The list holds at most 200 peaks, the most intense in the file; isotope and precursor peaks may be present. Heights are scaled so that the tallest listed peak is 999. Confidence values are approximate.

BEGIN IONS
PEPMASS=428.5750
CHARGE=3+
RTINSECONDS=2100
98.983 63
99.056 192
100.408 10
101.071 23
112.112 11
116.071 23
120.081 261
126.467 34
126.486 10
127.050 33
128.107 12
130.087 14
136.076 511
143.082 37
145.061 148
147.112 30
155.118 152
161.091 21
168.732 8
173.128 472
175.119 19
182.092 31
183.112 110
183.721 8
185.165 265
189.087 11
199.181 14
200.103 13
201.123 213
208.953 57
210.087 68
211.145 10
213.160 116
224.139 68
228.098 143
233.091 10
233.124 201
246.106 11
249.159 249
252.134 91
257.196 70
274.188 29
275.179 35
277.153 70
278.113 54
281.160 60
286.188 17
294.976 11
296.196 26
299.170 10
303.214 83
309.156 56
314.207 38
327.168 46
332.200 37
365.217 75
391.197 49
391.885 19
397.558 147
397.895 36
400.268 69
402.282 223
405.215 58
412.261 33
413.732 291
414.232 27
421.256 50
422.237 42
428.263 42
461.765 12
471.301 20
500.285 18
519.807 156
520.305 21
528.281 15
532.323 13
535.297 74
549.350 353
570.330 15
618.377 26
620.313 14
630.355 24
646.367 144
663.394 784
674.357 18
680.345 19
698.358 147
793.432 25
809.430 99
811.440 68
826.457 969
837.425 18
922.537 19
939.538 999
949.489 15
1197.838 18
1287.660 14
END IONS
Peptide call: GSTVIYNFVRK
Confidence: 0.99
Lower-ranked matches: n/a
Modified residues: none; Precursor mass error: -0.2 ppm; Source protein: Phenylalanine ammonia-lyase (SMACR_05651, A0A8S8ZFE3); Precursor neutral mass: 1282.703 Da
Assigned peaks: 939.538 = y(7), 826.457 = y(6), 663.394 = y(5), 136.076 = imm(Y), 173.128 = int TV-CO, 549.350 = y(4), 413.732 = y(6) 2+, 185.165 = int VI-CO, 120.081 = imm(F), 249.159 = int IY-CO, 402.282 = y(3), 201.123 = int TV, 519.807 = y(8) 2+, 145.061 = b(2), 646.367 = y(5)-NH3, 228.098 = b(3)-H2O, 213.160 = int VI, 183.112 = int TV-H2O, 809.430 = y(6)-NH3, 303.214 = y(2), 277.153 = int IY, 405.215 = y(6)-NH3 2+, 278.113 = int YN, 391.197 = int IYN, 327.168 = b(4)-H2O, 314.207 = int TVI, 332.200 = y(5) 2+, 275.179 = y(4) 2+, 127.050 = b(2)-H2O, 147.112 = y(1), 414.232 = y(6) 2+ isotope, 296.196 = int TVI-H2O, 520.305 = y(8) 2+ isotope, 161.091 = int ST-CO, 286.188 = y(2)-NH3, 570.330 = y(9) 2+, 130.087 = y(1)-NH3, 532.323 = y(4)-NH3, 461.765 = y(7)-NH3 2+, 189.087 = int ST, 246.106 = b(3)

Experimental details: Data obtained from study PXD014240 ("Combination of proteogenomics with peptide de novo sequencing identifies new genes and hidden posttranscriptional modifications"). The sample was obtained from Sordaria macrospora. Conditions of this sample: strain: R19027 (wild type); genotype: wild type; genome: PRJNA391581; material: mycelium; time: 7 days; medium: BMM liquid medium; method: trypsin digestion, pH 8. The protease used was trypsin.